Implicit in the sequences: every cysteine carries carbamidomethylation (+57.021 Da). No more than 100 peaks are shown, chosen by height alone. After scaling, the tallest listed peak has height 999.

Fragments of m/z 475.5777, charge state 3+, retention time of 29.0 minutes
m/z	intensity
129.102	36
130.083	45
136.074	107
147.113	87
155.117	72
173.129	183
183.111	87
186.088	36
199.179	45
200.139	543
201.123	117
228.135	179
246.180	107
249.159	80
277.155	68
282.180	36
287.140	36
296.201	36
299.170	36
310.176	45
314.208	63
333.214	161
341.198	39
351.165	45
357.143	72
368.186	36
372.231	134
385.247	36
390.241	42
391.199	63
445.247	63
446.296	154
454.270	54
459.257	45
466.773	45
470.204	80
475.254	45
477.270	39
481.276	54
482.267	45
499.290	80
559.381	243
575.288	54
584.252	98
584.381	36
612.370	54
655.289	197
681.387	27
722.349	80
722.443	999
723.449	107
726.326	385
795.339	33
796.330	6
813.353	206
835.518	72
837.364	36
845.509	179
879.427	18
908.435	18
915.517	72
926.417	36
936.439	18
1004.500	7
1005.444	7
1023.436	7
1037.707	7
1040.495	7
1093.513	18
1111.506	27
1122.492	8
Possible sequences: {"SLIANLSAANCYK": 0.99}
Elemental formula: C61H101N17O20S | Monoisotopic mass: 1423.7129 Da | Precursor error: -1.2 ppm | Bonds covered: 11 of 12 | Protein: Adenosine kinase (LOC101508227, A0A1S2Y0T7) | Residues: 130-142 | Protein's organism: Cicer arietinum | Measured neutral mass: 1423.711 Da | Order taken from the database: S1-L2
Annotated peaks:
* 129.10 = y1-H2O
* 136.07 = immonium Y
* 147.11 = y1
* 173.13 = a2
* 183.11 = b2-H2O
* 201.12 = b2
* 296.20 = b3-H2O
* 299.17 = internal IAN
* 310.18 = y2
* 314.21 = b3
* 385.25 = b4
* 470.20 = y3
* 481.28 = b5-H2O
* 482.27 = b5-NH3
* 499.29 = b5
* 584.25 = y4
* 584.38 = a6
* 612.37 = b6
* 655.29 = y5
* 681.39 = b7-H2O
* 726.33 = y6
* 795.34 = y7-H2O
* 796.33 = y7-NH3
* 813.35 = y7
* 908.44 = y8-H2O
* 1040.50 = y9
* 1093.51 = y10-H2O
* 1111.51 = y10

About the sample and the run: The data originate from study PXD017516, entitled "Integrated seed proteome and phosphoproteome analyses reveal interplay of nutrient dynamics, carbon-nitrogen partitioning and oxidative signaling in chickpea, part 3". Origin (species): Cicer arietinum. The sample was digested using trypsin. Instrument of acquisition: TripleTOF 6600.